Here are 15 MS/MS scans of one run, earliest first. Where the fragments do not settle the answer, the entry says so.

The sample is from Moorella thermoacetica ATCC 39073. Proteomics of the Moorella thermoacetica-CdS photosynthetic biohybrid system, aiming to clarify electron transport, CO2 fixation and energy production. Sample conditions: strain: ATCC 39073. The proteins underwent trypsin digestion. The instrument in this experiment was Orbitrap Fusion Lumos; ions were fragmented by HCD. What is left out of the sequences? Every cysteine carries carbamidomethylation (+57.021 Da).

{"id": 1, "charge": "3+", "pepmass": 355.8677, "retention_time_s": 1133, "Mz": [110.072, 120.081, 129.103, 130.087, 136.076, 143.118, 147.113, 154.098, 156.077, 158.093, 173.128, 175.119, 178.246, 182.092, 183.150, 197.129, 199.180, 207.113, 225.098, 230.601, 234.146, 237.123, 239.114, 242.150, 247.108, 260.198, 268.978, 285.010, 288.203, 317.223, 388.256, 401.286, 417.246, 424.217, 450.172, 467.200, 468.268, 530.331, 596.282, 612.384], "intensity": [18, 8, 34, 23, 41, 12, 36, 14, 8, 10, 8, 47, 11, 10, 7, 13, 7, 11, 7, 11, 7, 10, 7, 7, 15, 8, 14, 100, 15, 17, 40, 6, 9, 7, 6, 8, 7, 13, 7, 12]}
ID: NQHSPLAGLK picked at isotope +1 (0.99)
Molecular formula: C46H77N15O14
Share of listed intensity explained: 29%
Observed mass: 1064.581 Da (M+1 peak)
Stretches of unproven order: N1-S4, P5-L6, A7-G8
Peak labels:
110.072,Imm-H
129.103,y1-H2O
130.087,y1-NH3
147.113,y1
225.098,b2-H2O
242.150,internal LAG
260.198,y2
388.256,y4
450.172,b4-NH3
467.200,b4

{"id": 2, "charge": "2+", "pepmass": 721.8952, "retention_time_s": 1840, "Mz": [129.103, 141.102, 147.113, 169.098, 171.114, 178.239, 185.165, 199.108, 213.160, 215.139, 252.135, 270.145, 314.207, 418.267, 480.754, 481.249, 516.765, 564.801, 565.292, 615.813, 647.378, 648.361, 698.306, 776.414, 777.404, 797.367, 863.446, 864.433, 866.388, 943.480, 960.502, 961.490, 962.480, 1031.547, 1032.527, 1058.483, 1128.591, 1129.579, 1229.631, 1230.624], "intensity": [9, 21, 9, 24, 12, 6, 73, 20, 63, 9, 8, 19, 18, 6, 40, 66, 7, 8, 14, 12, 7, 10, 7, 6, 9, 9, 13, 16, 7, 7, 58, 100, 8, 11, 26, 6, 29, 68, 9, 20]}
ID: VITPAPSETQ[+0.9840]ATVK (0.95)
Molecular formula: C63H107N15O23
Precursor mass error: +6.5 ppm
Share of listed intensity explained: 74%
Protein match: Copper amine oxidase-like protein (Moth_2343, Q2RG10)
Location: 616-629
Observed mass: 1441.776 Da
Stretches of unproven order: V1-I2, T9-Q10, A11-V13
Peak labels:
129.103,y1-H2O
141.102,internal PA-CO
147.113,y1
169.098,internal PA
171.114,internal TP-CO
185.165,a2
199.108,internal TP
213.160,b2
215.139,internal IT
252.135,internal TPA-H2O
270.145,internal TPA
314.207,b3
418.267,y4
481.249,y9²⁺
516.765,y10²⁺
565.292,y11²⁺
615.813,y12²⁺
648.361,y6
777.404,y7
864.433,y8
943.480,y9-H2O
961.490,y9
1032.527,y10
1129.579,y11
1230.624,y12

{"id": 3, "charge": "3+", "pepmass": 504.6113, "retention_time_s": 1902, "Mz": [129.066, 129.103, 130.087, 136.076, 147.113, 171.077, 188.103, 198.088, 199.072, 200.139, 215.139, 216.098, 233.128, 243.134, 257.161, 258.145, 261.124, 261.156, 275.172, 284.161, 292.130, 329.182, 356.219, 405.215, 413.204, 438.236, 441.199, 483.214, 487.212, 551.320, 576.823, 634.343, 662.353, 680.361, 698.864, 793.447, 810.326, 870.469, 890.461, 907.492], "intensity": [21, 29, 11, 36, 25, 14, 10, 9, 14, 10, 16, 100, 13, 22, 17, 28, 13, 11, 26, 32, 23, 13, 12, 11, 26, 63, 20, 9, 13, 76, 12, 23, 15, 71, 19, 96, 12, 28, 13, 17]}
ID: PYVPGKPIEEVQR (0.40) or TFDLLQDKFVASK (0.10)
Observed mass: 1510.812 Da
Peak labels under the best match:
136.076,Imm-Y
233.128,a2
261.124,b2
576.823,y10²⁺
870.469,y7

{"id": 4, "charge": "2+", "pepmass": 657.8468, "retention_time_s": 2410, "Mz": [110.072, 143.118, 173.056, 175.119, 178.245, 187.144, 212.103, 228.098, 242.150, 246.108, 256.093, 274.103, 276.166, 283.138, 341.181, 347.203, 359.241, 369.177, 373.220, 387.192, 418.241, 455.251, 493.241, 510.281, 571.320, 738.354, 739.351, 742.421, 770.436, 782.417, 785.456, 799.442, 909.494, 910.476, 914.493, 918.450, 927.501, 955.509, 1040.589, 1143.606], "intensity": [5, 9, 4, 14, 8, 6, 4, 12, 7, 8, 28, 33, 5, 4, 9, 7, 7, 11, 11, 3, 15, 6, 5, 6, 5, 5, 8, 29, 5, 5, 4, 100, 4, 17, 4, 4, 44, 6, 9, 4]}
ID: DGTLQGPNIAATR picked at isotope +1 (0.99)
Molecular formula: C54H92N18O20
Share of listed intensity explained: 76%
Observed mass: 1313.679 Da (M+1 peak)
Stretches of unproven order: D1-G2, P7-I9
Peak labels:
173.056,b2
175.119,y1
212.103,internal PN
242.150,internal LQ
246.108,a3
256.093,b3-H2O
274.103,b3
276.166,y2
283.138,internal QGP
347.203,y3
369.177,b4-H2O
387.192,b4
418.241,y4
455.251,y9-H2O²⁺
571.320,y11²⁺
742.421,y7
782.417,y8-NH3
799.442,y8
909.494,y9-H2O
910.476,y9-NH3
927.501,y9
1040.589,y10

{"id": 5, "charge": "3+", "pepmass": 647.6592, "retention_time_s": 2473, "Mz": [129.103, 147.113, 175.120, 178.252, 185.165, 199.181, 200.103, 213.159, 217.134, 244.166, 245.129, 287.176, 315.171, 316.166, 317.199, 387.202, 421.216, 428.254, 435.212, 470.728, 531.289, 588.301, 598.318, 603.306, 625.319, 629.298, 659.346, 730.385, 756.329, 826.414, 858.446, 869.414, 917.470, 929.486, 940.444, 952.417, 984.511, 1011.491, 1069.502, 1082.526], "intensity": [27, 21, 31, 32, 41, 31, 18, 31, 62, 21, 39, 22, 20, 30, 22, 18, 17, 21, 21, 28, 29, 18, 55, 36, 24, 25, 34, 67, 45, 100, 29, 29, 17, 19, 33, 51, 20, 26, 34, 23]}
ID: NGSRPEDIAAAQAQVDAAR picked at isotope +1 (0.99)
Molecular formula: C78H130N28O30
Share of listed intensity explained: 36%
Observed mass: 1939.956 Da (M+1 peak)
Stretches of unproven order: N1-D7, V15-D16
Peak labels:
175.120,y1
317.199,y3
421.216,y8-NH3²⁺
435.212,b8²⁺
470.728,b9²⁺
531.289,y5
659.346,y6
730.385,y7
756.329,b7
858.446,y8
869.414,b8
929.486,y9
940.444,b9
1011.491,b10
1082.526,b11

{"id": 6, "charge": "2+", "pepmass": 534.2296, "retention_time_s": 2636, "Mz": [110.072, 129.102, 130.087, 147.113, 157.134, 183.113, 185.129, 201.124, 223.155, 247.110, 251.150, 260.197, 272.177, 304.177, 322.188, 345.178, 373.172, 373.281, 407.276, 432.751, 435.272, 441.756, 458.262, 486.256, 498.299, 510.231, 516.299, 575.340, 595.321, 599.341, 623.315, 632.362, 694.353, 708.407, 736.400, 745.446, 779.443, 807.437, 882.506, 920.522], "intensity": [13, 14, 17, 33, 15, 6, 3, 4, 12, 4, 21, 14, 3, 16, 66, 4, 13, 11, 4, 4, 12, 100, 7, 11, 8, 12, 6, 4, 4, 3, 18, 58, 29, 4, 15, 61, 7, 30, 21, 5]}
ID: not identified
Observed mass: 1066.445 Da

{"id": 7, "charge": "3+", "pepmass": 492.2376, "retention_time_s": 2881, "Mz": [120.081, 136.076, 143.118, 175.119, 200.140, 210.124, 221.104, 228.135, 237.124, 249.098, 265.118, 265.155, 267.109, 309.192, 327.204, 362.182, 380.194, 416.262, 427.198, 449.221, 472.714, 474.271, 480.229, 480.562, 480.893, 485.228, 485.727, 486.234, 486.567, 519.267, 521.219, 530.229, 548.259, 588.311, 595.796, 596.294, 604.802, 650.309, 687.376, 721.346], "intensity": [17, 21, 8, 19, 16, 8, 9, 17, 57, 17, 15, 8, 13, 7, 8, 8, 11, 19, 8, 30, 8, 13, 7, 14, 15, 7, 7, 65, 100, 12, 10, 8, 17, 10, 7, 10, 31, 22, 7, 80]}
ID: EHLIEQVGDQLR plus a calcium ion in place of two protons (+37.947 Da), site not determined (0.90)
Observed mass: 1473.691 Da
Peak labels:
175.119,y1
200.140,internal QV-CO
228.135,internal QV
249.098,b2-H2O
267.109,b2
362.182,b3-H2O
380.194,b3
416.262,y3
449.221,y11³⁺
472.714,b8²⁺
486.234,prec-H2O³⁺
486.567,prec-NH3³⁺
521.219,b9-H2O²⁺
530.229,b9²⁺
548.259,y9²⁺
588.311,y5
595.796,y10-H2O²⁺
596.294,y10-NH3²⁺
604.802,y10²⁺
687.376,y6

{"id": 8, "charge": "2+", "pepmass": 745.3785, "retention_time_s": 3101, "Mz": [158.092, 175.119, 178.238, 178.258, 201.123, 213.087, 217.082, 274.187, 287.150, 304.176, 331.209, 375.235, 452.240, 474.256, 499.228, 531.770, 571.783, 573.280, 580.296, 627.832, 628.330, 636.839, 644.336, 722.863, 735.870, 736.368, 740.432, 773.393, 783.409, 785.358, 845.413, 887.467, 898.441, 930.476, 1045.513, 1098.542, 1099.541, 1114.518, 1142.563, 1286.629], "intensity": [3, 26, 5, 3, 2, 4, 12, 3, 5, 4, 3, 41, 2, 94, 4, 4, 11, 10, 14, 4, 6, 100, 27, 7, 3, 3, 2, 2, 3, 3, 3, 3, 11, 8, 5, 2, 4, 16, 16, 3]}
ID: TDIPDFRPGDTVR picked at isotope +1 (0.99)
Molecular formula: C64H101N19O22
Share of listed intensity explained: 86%
Protein match: Large ribosomal subunit protein bL19 (rplS, Q2RJV3)
Location: 14-26
Observed mass: 1488.742 Da (M+1 peak)
Stretches of unproven order: T1-D2, F6-R7, P8-D10
Peak labels:
158.092,y1-NH3
175.119,y1
201.123,internal TV
213.087,internal PD
217.082,b2
274.187,y2
304.176,internal FR
375.235,y3
474.256,y8²⁺
531.770,y9²⁺
571.783,y10-NH3²⁺
580.296,y10²⁺
627.832,y11-H2O²⁺
628.330,y11-NH3²⁺
636.839,y11²⁺
644.336,y6
735.870,prec-H2O²⁺
736.368,prec-NH3²⁺
783.409,y7-NH3
845.413,b7
930.476,y8-NH3
1045.513,y9-NH3
1114.518,b10
1142.563,y10-NH3

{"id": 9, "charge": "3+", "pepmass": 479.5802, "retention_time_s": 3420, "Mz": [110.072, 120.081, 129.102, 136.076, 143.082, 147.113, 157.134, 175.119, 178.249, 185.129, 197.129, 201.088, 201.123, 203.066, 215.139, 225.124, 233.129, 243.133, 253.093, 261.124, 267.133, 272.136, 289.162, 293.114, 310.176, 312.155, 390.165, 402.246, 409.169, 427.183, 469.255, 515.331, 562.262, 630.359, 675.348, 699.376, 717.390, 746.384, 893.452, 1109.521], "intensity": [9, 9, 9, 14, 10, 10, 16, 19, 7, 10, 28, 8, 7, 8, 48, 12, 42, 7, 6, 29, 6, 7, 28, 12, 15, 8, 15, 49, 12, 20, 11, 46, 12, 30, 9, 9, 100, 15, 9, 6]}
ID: AALADTFALHDYK picked at isotope +1 (0.99)
Molecular formula: C66H98N16O20
Share of listed intensity explained: 18%
Protein match: Uncharacterized protein (Moth_0641, Q2RKS0)
Location: 38-50
Observed mass: 1435.719 Da (M+1 peak)
Stretches of unproven order: L3-A4, D5-T6, H10-D11
Peak labels:
110.072,Imm-H
120.081,Imm-F
129.102,y1-H2O
136.076,Imm-Y
143.082,b2
147.113,y1
310.176,y2
562.262,y4
675.348,y5
746.384,y6
893.452,y7
1109.521,y9

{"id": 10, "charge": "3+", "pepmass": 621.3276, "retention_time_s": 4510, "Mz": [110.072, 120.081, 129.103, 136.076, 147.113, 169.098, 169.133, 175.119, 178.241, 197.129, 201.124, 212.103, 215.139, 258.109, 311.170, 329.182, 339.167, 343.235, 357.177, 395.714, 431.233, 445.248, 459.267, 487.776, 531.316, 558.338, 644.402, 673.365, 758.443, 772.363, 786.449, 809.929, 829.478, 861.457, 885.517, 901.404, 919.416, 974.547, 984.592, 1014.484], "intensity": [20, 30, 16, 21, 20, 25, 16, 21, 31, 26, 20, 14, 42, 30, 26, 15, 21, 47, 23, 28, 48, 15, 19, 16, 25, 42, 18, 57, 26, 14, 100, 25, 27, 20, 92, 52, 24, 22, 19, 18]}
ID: ELFDREEIANLSTPVK picked at isotope +1 (0.99)
Molecular formula: C82H133N21O28
Share of listed intensity explained: 33%
Protein match: Ribonuclease G (Moth_0556, Q2RL03)
Location: 485-500
Observed mass: 1860.961 Da (M+1 peak)
Stretches of unproven order: E1-L2, F3-E7, S12-T13, P14-V15
Peak labels:
120.081,Imm-F
129.103,y1-H2O
147.113,y1
215.139,a2
343.235,y3
531.316,y5
644.402,y6
758.443,y7
772.363,b6-H2O
809.929,y14²⁺
829.478,y8
901.404,b7-H2O
919.416,b7
1014.484,b8-H2O

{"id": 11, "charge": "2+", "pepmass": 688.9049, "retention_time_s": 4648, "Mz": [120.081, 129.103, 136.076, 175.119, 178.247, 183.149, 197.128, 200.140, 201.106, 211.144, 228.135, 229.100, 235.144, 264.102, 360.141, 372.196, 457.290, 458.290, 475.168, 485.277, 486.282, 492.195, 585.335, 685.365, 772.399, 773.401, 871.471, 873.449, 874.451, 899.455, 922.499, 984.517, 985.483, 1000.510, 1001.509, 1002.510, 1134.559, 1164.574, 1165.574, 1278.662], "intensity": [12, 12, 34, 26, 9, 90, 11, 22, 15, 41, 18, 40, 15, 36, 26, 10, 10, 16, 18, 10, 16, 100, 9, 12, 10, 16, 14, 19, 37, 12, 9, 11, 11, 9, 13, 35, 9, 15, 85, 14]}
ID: NIILGVSGGIAAYK picked at isotope +1 (0.45)
Observed mass: 1375.795 Da (M+1 peak)
Peak labels:
129.103,y1-H2O
136.076,Imm-Y
200.140,a2
228.135,b2
922.499,y10

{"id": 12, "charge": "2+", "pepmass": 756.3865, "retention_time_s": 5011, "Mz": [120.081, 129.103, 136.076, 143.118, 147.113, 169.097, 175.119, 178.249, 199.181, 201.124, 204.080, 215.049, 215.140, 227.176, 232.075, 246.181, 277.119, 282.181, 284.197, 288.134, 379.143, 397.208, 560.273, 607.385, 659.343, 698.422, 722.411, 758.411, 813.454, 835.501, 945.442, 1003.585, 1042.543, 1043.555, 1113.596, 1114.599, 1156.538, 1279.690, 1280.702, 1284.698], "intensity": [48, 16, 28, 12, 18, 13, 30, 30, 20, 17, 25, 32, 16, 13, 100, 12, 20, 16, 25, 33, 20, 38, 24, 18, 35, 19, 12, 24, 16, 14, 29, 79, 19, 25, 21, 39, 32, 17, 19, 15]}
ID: ACFEPALDYVVVK picked at isotope +1 (0.99)
Molecular formula: C70H107N15O20S
Share of listed intensity explained: 59%
Observed mass: 1510.758 Da (M+1 peak)
Stretches of unproven order: A1-C2, P5-A6, Y9-V11
Peak labels:
120.081,Imm-F
129.103,y1-H2O
136.076,Imm-Y
147.113,y1
169.097,internal PA
204.080,a2
232.075,b2
246.181,y2
277.119,internal FE
282.181,internal PAL
379.143,b3
397.208,internal PALD
560.273,internal PALDY
607.385,y5
659.343,internal PALDYV
722.411,y6
835.501,y7
1003.585,y9
1114.599,y10-H2O
1279.690,y11
1280.702,y11 13C

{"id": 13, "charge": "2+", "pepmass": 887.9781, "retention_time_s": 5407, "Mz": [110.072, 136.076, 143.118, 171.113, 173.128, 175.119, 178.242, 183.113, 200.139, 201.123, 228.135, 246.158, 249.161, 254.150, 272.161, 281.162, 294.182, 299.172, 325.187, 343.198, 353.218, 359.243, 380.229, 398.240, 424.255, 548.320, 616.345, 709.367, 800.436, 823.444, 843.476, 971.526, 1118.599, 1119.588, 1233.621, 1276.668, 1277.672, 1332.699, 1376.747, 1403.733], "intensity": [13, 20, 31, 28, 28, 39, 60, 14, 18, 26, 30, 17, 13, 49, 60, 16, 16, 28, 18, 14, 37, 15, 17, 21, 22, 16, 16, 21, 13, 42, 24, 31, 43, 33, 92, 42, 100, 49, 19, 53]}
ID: AVTVAVDFQQVQELAR picked at isotope +1 (0.99)
Molecular formula: C78H128N22O25
Share of listed intensity explained: 58%
Observed mass: 1773.942 Da (M+1 peak)
Stretches of unproven order: A1-V2, Q10-V11, Q12-E13
Peak labels:
143.118,a2
171.113,b2
173.128,internal VT-CO
175.119,y1
183.113,internal VT-H2O
200.139,internal QV-CO
201.123,internal VT
228.135,internal QV
246.158,y2
254.150,b3-H2O
272.161,b3
353.218,b4-H2O
359.243,y3
424.255,b5-H2O
616.345,y5
843.476,y7
971.526,y8
1118.599,y9
1233.621,y10
1332.699,y11
1403.733,y12

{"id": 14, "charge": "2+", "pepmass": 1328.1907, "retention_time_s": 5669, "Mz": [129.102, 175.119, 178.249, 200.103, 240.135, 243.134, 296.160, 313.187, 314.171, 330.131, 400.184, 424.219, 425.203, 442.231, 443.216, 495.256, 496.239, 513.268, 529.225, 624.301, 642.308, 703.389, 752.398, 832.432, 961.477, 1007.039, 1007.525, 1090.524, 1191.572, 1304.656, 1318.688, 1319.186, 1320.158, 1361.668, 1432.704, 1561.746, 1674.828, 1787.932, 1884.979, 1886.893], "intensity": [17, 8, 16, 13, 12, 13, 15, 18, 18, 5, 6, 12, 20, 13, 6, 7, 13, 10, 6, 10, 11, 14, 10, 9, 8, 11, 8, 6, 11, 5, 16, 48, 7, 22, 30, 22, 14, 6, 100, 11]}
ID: QALEAEKPLLEAGLTEEEWQTLR picked at isotope +1 (0.99)
Molecular formula: C117H188N30O40
Share of listed intensity explained: 86%
Observed mass: 2654.367 Da (M+1 peak)
Stretches of unproven order: Q1-A2, W19-L22
Peak labels:
175.119,y1
200.103,b2
243.134,internal LE
296.160,b3-NH3
313.187,b3
314.171,internal ALE
330.131,internal EAE
424.219,b4-H2O
425.203,b4-NH3
442.231,b4
443.216,internal LEAE
495.256,b5-H2O
496.239,b5-NH3
513.268,b5
624.301,b6-H2O
642.308,b6
703.389,y5
752.398,b7-H2O
832.432,y6
961.477,y7
1007.039,y17²⁺
1090.524,y8
1191.572,y9
1304.656,y10
1318.688,prec-H2O²⁺
1319.186,prec-NH3²⁺
1361.668,y11
1432.704,y12
1561.746,y13
1674.828,y14
1787.932,y15
1884.979,y16

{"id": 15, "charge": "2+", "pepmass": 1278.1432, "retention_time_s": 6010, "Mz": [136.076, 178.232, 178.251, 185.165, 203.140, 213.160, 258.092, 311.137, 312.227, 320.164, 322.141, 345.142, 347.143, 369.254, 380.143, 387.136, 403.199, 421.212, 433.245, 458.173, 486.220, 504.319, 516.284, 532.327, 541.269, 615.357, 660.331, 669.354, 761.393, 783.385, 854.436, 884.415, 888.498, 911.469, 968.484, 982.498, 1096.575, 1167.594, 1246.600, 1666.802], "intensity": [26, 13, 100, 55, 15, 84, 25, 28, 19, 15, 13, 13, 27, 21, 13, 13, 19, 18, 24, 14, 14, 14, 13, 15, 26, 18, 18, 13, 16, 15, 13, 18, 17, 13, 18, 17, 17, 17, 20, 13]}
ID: IVVGYTYDGKPVTAGDLEAQGSMAL (0.90)
Molecular formula: C113H179N27O38S
Precursor mass error: +3.7 ppm
Share of listed intensity explained: 45%
Observed mass: 2554.272 Da
Stretches of unproven order: I1-V2, Y5-G9, P11-G15, D16-G21, S22-M23, A24-L25
Peak labels:
136.076,Imm-Y
185.165,a2
203.140,y2
213.160,b2
312.227,b3
320.164,internal VGY
322.141,internal GYT
345.142,internal TAGD
347.143,internal GSMA
369.254,b4
403.199,y4-H2O
421.212,y4
615.357,b6-H2O
761.393,b15²⁺
968.484,b9
1096.575,b10